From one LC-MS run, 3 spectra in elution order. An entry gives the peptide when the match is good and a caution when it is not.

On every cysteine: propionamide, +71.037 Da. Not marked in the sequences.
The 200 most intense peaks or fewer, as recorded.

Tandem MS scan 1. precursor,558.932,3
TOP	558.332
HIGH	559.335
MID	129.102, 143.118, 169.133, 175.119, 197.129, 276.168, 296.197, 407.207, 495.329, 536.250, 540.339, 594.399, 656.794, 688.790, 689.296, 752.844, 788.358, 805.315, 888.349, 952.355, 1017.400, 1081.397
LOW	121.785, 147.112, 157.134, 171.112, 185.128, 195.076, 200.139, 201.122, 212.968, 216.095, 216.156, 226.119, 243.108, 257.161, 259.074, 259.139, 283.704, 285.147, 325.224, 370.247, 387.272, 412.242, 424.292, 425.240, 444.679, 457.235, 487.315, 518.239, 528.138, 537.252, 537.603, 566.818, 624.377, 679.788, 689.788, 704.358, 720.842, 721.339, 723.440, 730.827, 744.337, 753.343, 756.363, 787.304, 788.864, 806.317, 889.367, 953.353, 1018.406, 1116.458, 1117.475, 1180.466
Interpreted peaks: 175.119 [y1 +R] | 276.168 [y2 +T] | 407.207 [y3 +M] | 536.250 [y4 +E] | 805.315 [y7 +D(-h2o)GD] | 952.355 [y8 +M(ox)] | 1081.397 [y9 +E] | 1180.466 [y10 +V] | 688.790 [y12²⁺ +PV] | 752.844 [y13²⁺ +K] | 788.358 [y14²⁺ +A] | 171.112 [b2 +VA] | 495.329 [b5 +KPV] | 594.399 [b6 +V] | 723.440 [b7 +E] | 259.139 [y2-NH3] | 518.239 [y4-H2O] | 787.304 [y7-H2O] | 888.349 [y8-CH4SO] | 1017.400 [y9-CH4SO] | 1116.458 [y10-CH4SO] | 656.794 [y12-CH4SO²⁺] | 679.788 [y12-H2O²⁺] | 720.842 [y13-CH4SO²⁺] | 744.337 [y13-NH3²⁺] | 756.363 [y14-CH4SO²⁺] | 143.118 [a2] | 537.603 [prec-CH4SO³⁺] | 169.133 [PV-CO internal] | 197.129 [PV internal] | 200.139 [AK internal] | 296.197 [PVV internal] | 325.224 [KPV internal] | 424.292 [KPVV internal] | 425.240 [PVVE internal] | 537.252 [y4 iso1] | 689.296 [y12²⁺ iso1] | 721.339 [y13-CH4SO²⁺ iso1] | 753.343 [y13²⁺ iso1] | 788.864 [y14²⁺ iso1] | 806.317 [y7 iso1] | 953.353 [y8 iso1] | 1018.406 [y9-CH4SO iso1]
Interpretation: VAKPVVEM(ox)D(-h2o)GDEMTR (low, 45%); VAKPVVEM(ox)DGD(-h2o)EMTR (low, 45%)
Too few site-determining ions to place the modification firmly.
Observed mass: 1673.774 Da

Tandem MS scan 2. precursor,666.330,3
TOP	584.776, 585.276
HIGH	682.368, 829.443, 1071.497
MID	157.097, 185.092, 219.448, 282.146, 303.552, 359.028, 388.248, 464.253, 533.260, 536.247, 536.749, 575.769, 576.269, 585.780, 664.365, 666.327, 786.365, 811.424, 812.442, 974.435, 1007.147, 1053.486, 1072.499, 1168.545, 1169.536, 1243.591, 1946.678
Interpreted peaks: 786.365 [y7] | 974.435 [y9 +ST] | 1071.497 [y10 +P] | 536.247 [y10²⁺] | 1168.545 [y11 +P] | 584.776 [y11²⁺] | 185.092 [b2 +SP] | 282.146 [b3 +P] | 682.368 [b7] | 829.443 [b8 +F] | 1053.486 [y10-H2O] | 575.769 [y11-H2O²⁺] | 664.365 [b7-H2O] | 811.424 [b8-H2O] | 157.097 [a2] | 536.749 [y10²⁺ iso1] | 576.269 [y11-H2O²⁺ iso1] | 585.276 [y11²⁺ iso1] | 585.780 [y11²⁺ iso2] | 1072.499 [y10 iso1]
Interpretation: SPPSVTLFPPSTEELN(-nh3)GNK (very low, 20%); SPPSVTLFPPSTEELNGN(-nh3)K (very low, 20%)
Too few site-determining ions to place the modification firmly.
Observed mass: 1995.968 Da

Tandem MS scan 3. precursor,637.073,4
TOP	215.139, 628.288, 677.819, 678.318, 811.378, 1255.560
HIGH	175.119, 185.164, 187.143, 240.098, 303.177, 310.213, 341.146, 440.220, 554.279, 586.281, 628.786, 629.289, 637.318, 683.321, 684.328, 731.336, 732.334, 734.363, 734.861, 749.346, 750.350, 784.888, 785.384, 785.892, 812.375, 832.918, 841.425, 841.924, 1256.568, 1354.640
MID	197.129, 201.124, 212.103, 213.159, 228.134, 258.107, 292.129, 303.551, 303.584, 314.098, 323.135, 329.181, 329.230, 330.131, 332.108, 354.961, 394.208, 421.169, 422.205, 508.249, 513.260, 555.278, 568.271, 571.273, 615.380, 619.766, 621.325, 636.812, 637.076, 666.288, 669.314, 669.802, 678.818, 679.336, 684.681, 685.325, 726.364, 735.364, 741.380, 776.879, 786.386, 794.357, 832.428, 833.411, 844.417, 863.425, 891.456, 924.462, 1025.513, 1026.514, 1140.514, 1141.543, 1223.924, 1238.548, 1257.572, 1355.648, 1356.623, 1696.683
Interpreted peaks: 175.119 [y1 +R] | 303.177 [y2 +Q] | 554.279 [y4 +NH] | 683.321 [y5 +E] | 811.378 [y6 +Q] | 924.462 [y7 +L] | 1025.513 [y8 +T] | 513.260 [y8²⁺] | 1255.560 [y10 +DD] | 628.288 [y10²⁺] | 1354.640 [y11 +V] | 677.819 [y11²⁺] | 734.363 [y12²⁺ +L] | 784.888 [y13²⁺ +T] | 841.425 [y14²⁺ +L] | 258.107 [b2 +EQ] | 586.281 [b5 +TVQ] | 749.346 [b6 +Y] | 666.288 [y5-NH3] | 794.357 [y6-NH3] | 1238.548 [y10-NH3] | 619.766 [y10-NH3²⁺] | 669.314 [y11-NH3²⁺] | 832.428 [y14-H2O²⁺] | 832.918 [y14-NH3²⁺] | 240.098 [b2-H2O] | 341.146 [b3-H2O] | 440.220 [b4-H2O] | 568.271 [b5-H2O] | 731.336 [b6-H2O] | 844.417 [b7-H2O] | 185.164 [LV-CO internal] | 187.143 [LT-CO internal] | 197.129 [LT-H2O internal] | 201.124 [TV internal] | 213.159 [LV internal] | 215.139 [LT internal] | 228.134 [VQ internal] | 292.129 [QY internal] | 314.098 [DDT-H2O internal] | 329.181 [QTV internal] | 330.131 [VDD internal] | 332.108 [DDT internal] | 555.278 [y4 iso1] | 628.786 [y10²⁺ iso1] | 629.289 [y10²⁺ iso2] | 678.318 [y11²⁺ iso1] | 678.818 [y11²⁺ iso2] | 684.328 [y5 iso1] | 732.334 [b6-H2O iso1] | 734.861 [y12²⁺ iso1] | 735.364 [y12²⁺ iso2] | 750.350 [b6 iso1] | 785.384 [y13²⁺ iso1] | 785.892 [y13²⁺ iso2] | 812.375 [y6 iso1] | 841.924 [y14²⁺ iso1] | 1026.514 [y8 iso1] | 1256.568 [y10 iso1] | 1257.572 [y10 iso2] | 1355.648 [y11 iso1]
Interpretation: EQTVQYILTLVDDTLQENHQR with an M+2 precursor (high, 99%)
Backbone bonds with an ion: 15 of 20 | Observed mass: 2544.263 Da (M+2 peak) | Residues the ladder does not order: E1-Q2, T3-Q5, N18-H19

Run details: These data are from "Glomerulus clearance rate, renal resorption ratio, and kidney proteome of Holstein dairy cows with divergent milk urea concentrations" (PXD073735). Taxon: Bos taurus. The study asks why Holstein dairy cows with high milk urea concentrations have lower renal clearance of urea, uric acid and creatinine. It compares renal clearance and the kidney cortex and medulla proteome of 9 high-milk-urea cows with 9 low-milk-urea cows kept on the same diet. Sample details: strain: German Holstein; material: kidney cortex and medulla; medium: total mixed ration, 15% crude protein. Enzyme used for proteolysis: trypsin. Instrument for these spectra: Q Exactive HF.